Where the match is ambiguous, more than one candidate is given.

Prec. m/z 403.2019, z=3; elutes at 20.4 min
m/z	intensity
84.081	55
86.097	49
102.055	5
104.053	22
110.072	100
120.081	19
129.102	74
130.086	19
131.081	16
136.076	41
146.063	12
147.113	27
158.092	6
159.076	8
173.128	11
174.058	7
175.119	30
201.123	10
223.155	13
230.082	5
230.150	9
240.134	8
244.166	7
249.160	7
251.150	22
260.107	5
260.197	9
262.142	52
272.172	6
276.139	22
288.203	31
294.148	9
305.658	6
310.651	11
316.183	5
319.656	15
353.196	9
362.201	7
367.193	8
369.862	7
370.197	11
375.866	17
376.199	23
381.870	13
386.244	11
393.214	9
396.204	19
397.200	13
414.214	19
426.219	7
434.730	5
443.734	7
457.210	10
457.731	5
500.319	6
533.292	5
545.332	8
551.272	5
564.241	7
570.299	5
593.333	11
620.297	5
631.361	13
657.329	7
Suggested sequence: HLYHSLYM[+15.9949]K (confident, 99%)
Mods: oxidation on M8
Elemental formula: C56H82N14O14S
Precursor error: -1.4 ppm
Share of listed intensity explained: 65%
Order not shown by the fragments: H1-L2
Ions assigned:
84.081 → K-NH3 immonium
86.097 → L/I immonium
104.053 → M immonium
110.072 → H immonium
129.102 → y1-H2O
130.086 → y1-NH3
136.076 → Y immonium
147.113 → y1
173.128 → internal-SL-CO
201.123 → internal-SL
223.155 → a2
230.150 → y2-CH4SO
251.150 → b2
276.139 → b4^2
294.148 → y2
310.651 → b5-H2O^2
319.656 → b5^2
367.193 → b6-H2O^2
376.199 → b6^2
381.870 → p-CH4SO^3
393.214 → y3-CH4SO
396.204 → b3-H2O
397.200 → p-H2O^3
414.214 → b3
457.210 → y3
457.731 → b7^2
551.272 → b4
570.299 → y4
593.333 → y5-CH4SO
620.297 → b5-H2O
657.329 → y5

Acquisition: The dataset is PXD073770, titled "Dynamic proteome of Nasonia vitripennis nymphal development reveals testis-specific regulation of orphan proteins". Taxon: Nasonia vitripennis. Peptides were produced with trypsin as the protease. Spectra were acquired on Q Exactive HF.